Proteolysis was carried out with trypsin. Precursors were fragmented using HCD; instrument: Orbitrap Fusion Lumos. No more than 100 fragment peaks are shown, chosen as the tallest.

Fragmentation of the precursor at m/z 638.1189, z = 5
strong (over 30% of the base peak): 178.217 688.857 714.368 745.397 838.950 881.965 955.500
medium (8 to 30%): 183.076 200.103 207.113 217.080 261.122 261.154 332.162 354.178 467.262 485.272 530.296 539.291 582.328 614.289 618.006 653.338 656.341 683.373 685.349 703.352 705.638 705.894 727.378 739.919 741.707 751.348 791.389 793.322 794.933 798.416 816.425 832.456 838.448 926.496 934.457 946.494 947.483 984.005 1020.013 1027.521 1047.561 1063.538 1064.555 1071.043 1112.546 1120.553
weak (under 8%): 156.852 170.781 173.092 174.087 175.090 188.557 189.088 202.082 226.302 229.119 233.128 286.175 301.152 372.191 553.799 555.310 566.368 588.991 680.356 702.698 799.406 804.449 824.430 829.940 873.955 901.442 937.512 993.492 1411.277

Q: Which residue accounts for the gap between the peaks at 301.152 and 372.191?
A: The residue mass of alanine (A) is 71.037, which matches the gap of 71.039.

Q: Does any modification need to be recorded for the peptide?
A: Modified: yes (a diglycine remnant of ubiquitin on K22).

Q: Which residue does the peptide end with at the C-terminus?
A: Lysine [K].

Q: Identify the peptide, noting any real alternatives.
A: {"AQTALPYAMNSEFSSVLAAQLK(+114.04)HHSENK": 0.99}

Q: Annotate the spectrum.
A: y2 261.154; y5 614.289; y6 751.348; y7 993.492; y8 2+ 553.799; y10 2+ 653.338; y11 2+ 688.857; y13 2+ 794.933; y13 3+ 530.296; y14 2+ 838.448; y15 2+ 881.965; y16 2+ 955.500; y17 2+ 1020.013; y17 3+ 680.356; y18 2+ 1063.538; y19 2+ 1120.553; y23 3+ 901.442; b2 200.103; b3 301.152; b4 372.191; b5 485.272; b6 582.328; b7 745.397; b8 816.425; b9 947.483; y14-NH3 2+ 829.940; y16-H2O 2+ 946.494; b2-NH3 183.076; b4-H2O 354.178; b5-H2O 467.262; b7-H2O 727.378; b8-H2O 798.416; b8-NH3 799.406; int. TA 173.092; int. NS-CO 174.087; int. SE-CO 189.088; int. NS 202.082; int. SE 217.080; int. PY-CO 233.128; int. PY 261.122; int. TAL 286.175; int. PYA 332.162; y14 2+ iso1 838.950

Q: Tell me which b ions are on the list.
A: b2, b3, b4, b5, b6, b7, b8 and b9.

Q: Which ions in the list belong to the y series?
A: y2, y5, y6, y7, y8, y10, y11, y13, y14, y15, y16, y17, y18, y19 and y23.

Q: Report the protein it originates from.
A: Vesicle-associated membrane protein 7 (VAMP7, P51809), residues 94 to 121.